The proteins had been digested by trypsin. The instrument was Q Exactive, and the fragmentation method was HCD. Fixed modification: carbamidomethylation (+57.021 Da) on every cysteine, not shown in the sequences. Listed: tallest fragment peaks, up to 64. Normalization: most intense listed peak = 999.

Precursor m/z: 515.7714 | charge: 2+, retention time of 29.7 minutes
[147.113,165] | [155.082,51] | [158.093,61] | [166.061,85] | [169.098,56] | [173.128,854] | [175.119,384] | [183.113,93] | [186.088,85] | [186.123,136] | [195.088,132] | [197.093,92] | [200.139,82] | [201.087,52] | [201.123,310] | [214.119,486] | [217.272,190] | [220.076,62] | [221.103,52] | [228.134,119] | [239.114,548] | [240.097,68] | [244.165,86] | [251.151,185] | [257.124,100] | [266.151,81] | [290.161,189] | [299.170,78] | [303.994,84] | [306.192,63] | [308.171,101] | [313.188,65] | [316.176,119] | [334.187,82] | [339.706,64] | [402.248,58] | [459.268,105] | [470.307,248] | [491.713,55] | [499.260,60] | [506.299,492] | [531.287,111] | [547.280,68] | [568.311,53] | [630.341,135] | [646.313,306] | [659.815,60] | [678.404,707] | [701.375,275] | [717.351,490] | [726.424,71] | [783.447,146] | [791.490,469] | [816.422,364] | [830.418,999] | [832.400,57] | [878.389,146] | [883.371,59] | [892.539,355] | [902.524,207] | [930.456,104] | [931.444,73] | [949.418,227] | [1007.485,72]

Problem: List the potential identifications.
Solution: TVEACPVVR (99%)

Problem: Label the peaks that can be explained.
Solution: 175.12 -> y1; 470.31 -> y4; 630.34 -> y5; 701.38 -> y6; 830.42 -> y7; 201.12 -> b2; 158.09 -> y1-NH3; 183.11 -> b2-H2O; 173.13 -> a2
Likely co-fragmented peptide: INAANIATDDERDK, charge 3, m/z 515.92; its peaks: 147.11 -> y1; 228.13 -> b2; 299.17 -> b3; 547.28 -> y4; 878.39 -> y7; 949.42 -> y8